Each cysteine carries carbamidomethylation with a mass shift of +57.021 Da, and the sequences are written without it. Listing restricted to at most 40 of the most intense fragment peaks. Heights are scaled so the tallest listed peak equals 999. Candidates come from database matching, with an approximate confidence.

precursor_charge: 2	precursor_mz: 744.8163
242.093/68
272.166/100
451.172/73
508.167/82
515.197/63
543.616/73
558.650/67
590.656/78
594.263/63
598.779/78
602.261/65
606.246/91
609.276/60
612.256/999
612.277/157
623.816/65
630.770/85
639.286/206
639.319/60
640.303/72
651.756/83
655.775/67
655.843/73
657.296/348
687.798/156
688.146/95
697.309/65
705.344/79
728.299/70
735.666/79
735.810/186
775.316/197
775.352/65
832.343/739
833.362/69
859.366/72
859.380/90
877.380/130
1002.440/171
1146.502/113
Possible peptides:
1. GGGGGGSGGIGYPY(ph)PR: 99%
Calculated mass: 1487.6195 Da
Precursor mass error: -0.9 ppm
Explained intensity: 64%
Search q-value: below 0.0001
From protein: Heterogeneous nuclear ribonucleoprotein U (HNRNPU, Q00839)
Protein positions: 740-755
Species: Homo sapiens
Residues the ladder does not order: S7-G8, G9-I10, Y14-R16
Ions assigned: y3 (515.20) | y4 (612.26) | y5 (775.32) | y6 (832.34) | y8 (1002.44) | y10 (1146.50) | y11++ (602.26) | y12++ (630.77) | y14++ (687.80) | b10 (657.30) | b12 (877.38) | b10-H2O (639.29) | b12-H2O (859.37) | p-H2O++ (735.81)

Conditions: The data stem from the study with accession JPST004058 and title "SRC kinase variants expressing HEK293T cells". Sample organism: Homo sapiens. Recorded for this sample: strain: HEK293T; material: cell lysate; extract: TiO2 phosphopeptide enrichment. For digestion, trypsin was used.